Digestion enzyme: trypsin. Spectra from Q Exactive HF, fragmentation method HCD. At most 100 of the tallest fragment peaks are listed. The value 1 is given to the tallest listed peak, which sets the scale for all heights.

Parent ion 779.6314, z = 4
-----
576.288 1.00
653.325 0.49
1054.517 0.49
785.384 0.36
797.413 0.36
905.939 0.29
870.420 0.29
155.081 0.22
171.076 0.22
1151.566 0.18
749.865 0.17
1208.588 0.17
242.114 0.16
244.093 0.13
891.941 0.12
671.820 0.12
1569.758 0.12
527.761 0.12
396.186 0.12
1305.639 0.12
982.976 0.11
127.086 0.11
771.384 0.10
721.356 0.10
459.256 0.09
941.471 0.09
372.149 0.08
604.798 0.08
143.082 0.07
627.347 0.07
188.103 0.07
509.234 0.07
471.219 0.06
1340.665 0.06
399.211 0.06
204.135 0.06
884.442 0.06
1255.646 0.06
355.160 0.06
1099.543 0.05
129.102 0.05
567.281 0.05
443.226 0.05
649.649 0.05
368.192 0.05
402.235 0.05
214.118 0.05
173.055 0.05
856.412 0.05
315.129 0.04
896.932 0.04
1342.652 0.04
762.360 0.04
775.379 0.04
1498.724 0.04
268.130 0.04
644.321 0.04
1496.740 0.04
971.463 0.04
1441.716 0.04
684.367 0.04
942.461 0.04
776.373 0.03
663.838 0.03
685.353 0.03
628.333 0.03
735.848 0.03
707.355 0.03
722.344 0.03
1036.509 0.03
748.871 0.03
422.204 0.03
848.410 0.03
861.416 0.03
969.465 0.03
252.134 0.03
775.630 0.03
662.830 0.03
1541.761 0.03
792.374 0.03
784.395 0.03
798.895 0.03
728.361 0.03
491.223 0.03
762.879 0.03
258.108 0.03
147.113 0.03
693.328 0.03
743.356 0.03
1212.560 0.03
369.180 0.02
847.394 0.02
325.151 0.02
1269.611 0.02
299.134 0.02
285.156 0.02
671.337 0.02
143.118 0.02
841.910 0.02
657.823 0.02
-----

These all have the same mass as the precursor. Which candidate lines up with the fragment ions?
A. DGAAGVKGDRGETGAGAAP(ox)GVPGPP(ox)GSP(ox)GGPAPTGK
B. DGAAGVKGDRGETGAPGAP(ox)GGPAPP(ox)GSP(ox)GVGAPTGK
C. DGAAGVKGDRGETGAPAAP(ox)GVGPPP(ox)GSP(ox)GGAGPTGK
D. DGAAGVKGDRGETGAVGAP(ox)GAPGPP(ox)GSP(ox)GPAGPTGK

D. Matched ions (b and y): 30 for A, 12 for B, 14 for C and 35 for D.

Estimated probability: 90%
Fragment assignments: 576.288 -> y13 2+, 653.325 -> y15 2+, 1054.517 -> y12, 785.384 -> b18 2+, 797.413 -> y9, 905.939 -> b21 2+, 870.420 -> b20 2+, 155.081 -> internal PG, 171.076 -> internal P(ox)G, 1151.566 -> y13, 749.865 -> b17 2+, 1208.588 -> y14, 242.114 -> internal GAP(ox), 244.093 -> b3, 671.820 -> b15 2+, 1569.758 -> b18, 527.761 -> y12 2+, 396.186 -> internal P(ox)GAPG, 1305.639 -> y15, 982.976 -> b23 2+, 127.086 -> internal PG-CO, 721.356 -> b16 2+, 459.256 -> y5, 941.471 -> y11, 372.149 -> b5, 604.798 -> y14 2+, 143.082 -> internal AA, 627.347 -> y7, 509.234 -> internal PGPP(ox)GS, 471.219 -> b6, 399.211 -> y9 2+, 204.135 -> y2, 884.442 -> y10, 355.160 -> internal PP(ox)GS, 129.102 -> y1-H2O, 567.281 -> y13-H2O 2+, 443.226 -> a6, 402.235 -> y4, 173.055 -> b2, 315.129 -> b4, 896.932 -> b21-H2O 2+, 775.379 -> precursor-NH3 4+, 1498.724 -> b17, 268.130 -> internal GPP(ox), 644.321 -> y15-H2O 2+, 971.463 -> b34 3+, 1441.716 -> b16, 684.367 -> y8, 942.461 -> y23-H2O 2+, 776.373 -> b18-H2O 2+, 1036.509 -> y12-H2O, 422.204 -> internal PGPP(ox)G, 861.416 -> b20-H2O 2+, 252.134 -> internal PGP, 775.630 -> precursor-NH3 4+ isotope, 1541.761 -> a18, 258.108 -> internal P(ox)GS, 147.113 -> y1, 325.151 -> internal GPP(ox)G, 299.134 -> internal GAP(ox)G, 285.156 -> internal GAVG, 841.910 -> b19 2+